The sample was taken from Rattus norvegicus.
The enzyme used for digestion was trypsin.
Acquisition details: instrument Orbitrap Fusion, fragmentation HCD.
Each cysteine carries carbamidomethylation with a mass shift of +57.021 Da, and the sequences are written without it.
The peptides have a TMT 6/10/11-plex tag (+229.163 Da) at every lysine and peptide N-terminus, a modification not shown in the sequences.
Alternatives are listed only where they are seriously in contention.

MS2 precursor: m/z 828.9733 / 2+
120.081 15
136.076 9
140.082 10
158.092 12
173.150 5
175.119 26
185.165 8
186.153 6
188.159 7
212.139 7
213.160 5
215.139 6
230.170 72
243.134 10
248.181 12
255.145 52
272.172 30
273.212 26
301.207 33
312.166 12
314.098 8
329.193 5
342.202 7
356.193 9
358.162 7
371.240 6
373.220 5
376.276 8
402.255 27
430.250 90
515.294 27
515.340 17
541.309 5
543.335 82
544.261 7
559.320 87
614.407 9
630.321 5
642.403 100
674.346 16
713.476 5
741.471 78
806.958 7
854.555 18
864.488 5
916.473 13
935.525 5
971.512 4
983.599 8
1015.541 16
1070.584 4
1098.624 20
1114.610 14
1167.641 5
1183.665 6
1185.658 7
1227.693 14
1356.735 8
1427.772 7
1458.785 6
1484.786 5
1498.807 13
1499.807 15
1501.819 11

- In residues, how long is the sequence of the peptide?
  The peptide has 13 residues.

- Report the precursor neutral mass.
  Applying (m/z − 1.00728) × 2 yields 1655.932 Da.

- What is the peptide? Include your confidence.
  AELVVIEDSVTPR
ID confidence: secure

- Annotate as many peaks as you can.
  175.119	y1
272.172	y2
373.220	y3
559.320	y5
674.346	y6
916.473	y8
1015.541	y9
1114.610	y10
1227.693	y11
1356.735	y12
301.207	b1
430.250	b2
543.335	b3
642.403	b4
741.471	b5
854.555	b6
983.599	b7
1098.624	b8
1185.658	b9
158.092	y1-17
255.145	y2-17
356.193	y3-17
541.309	y5-18
1167.641	b9-18
273.212	a1
402.255	a2
515.340	a3
614.407	a4
713.476	a5
185.165	internal LV-28
213.160	internal LV
215.139	internal EL-28
243.134	internal EL
342.202	internal ELV
358.162	internal IED
230.170	tag ion

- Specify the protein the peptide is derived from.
  Paralemmin-1 (Palm, Q920Q0), residues 325 to 337.

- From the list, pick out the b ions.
  b1, b2, b3, b4, b5, b6, b7, b8 and b9.